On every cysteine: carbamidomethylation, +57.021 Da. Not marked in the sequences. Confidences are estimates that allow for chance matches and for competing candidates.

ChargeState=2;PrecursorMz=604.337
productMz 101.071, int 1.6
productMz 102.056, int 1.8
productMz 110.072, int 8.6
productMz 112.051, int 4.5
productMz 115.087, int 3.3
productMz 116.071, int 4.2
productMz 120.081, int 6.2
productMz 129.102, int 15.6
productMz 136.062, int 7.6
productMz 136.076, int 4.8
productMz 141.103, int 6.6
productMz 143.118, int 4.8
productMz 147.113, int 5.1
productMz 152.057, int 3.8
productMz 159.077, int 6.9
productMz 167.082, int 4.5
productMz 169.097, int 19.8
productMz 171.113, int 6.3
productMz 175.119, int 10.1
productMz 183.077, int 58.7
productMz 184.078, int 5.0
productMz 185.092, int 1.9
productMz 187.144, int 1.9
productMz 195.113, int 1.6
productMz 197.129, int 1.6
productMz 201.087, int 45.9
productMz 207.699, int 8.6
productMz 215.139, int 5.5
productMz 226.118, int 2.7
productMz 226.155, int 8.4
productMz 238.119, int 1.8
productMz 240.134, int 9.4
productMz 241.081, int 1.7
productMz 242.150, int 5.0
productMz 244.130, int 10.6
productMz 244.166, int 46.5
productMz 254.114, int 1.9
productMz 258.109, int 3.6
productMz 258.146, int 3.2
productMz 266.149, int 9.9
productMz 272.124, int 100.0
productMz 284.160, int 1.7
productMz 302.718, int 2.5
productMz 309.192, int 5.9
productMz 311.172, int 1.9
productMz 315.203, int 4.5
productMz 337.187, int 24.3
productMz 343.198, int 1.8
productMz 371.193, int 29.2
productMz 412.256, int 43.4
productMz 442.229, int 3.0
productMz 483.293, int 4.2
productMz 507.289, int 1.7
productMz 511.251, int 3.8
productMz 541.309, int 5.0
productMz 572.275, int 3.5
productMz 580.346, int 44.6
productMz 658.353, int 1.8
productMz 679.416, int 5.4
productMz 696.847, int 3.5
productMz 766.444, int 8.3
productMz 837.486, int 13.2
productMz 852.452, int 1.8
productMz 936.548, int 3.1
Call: [Acetyl]-SAAVASVPAPAPK (high)
PTMs: acetylation on the N-terminus
Elemental formula: C54H90N14O17
Intensity explained: 83%
From protein: Mitochondrial DNA replication protein YHM2 (NCU01689, V5INK3)
Location: 2-14
Taxon: Neurospora crassa
Precursor neutral mass: 1206.659 Da
Residues whose order the peaks leave open: S1-A2
Assignments: a1+ = 102.056, y1-H2O+ = 129.102, internal-PA-CO = 141.103, internal-AV-CO = 143.118, y1+ = 147.113, internal-AS = 159.077, internal-PA = 169.097, internal-AV = 171.113, b2-H2O+ = 183.077, b2-H2O+ 13C = 184.078, internal-VP = 197.129, b2+ = 201.087, y2-H2O+ = 226.155, internal-APA = 240.134, internal-AAV = 242.150, a3+ = 244.130, y2+ = 244.166, b3-H2O+ = 254.114, internal-VAS = 258.146, internal-PAP = 266.149, b3+ = 272.124, internal-SVP = 284.160, y3+ = 315.203, internal-PAPA = 337.187, a4+ = 343.198, b4+ = 371.193, y4+ = 412.256, b5+ = 442.229, y5+ = 483.293, b6-H2O+ = 511.251, y6+ = 580.346, y7+ = 679.416, y8+ = 766.444, y9+ = 837.486, y10+ = 936.548

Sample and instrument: Taxonomy: Neurospora crassa. The peptides result from digestion with trypsin. Note that the instrument was Q Exactive.